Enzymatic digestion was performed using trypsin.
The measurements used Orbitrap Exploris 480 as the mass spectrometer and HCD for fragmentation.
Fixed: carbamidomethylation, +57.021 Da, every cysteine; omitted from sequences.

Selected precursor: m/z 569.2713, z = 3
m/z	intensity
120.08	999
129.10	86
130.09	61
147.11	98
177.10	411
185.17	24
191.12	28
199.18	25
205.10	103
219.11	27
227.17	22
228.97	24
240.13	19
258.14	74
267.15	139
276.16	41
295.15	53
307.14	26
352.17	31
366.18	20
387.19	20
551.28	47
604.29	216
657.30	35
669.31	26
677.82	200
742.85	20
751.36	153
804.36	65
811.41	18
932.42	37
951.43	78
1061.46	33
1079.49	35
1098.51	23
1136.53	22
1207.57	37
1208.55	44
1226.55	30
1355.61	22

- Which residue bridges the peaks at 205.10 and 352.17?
  The residue mass of phenylalanine (F) is 147.07, which matches the gap of 147.07.

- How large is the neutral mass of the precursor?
  Using (m/z − 1.00728) × 3, the mass is 1704.792 Da.

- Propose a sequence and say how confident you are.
  - GFFFAANREDFQEK	confident, 99%

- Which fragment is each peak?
  imm(F) = 120.08, y1-H2O = 129.10, y1-NH3 = 130.09, y1 = 147.11, a2 = 177.10, internal-FA-CO = 191.12, b2 = 205.10, internal-FA = 219.11, y2-H2O = 258.14, internal-FF-CO = 267.15, y2 = 276.16, internal-FF = 295.15, b3 = 352.17, internal-FFA = 366.18, y3-NH3 = 387.19, y4 = 551.28, y10(2+) = 604.29, y11-NH3(2+) = 669.31, y11(2+) = 677.82, y12-NH3(2+) = 742.85, y12(2+) = 751.36, y9 = 1136.53, y10 = 1207.57

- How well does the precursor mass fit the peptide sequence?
  By calculation the m/z is 569.2705, which means an error of +1.4 ppm.

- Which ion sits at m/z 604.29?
  Assignment for m/z 604.29: y10(2+), i.e. the last 10 residues (AANREDFQEK), charge 2+.

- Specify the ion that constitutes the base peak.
  m/z 120.08 is assigned as imm(F), that is, the immonium ion of phenylalanine.

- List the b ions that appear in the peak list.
  b2 and b3.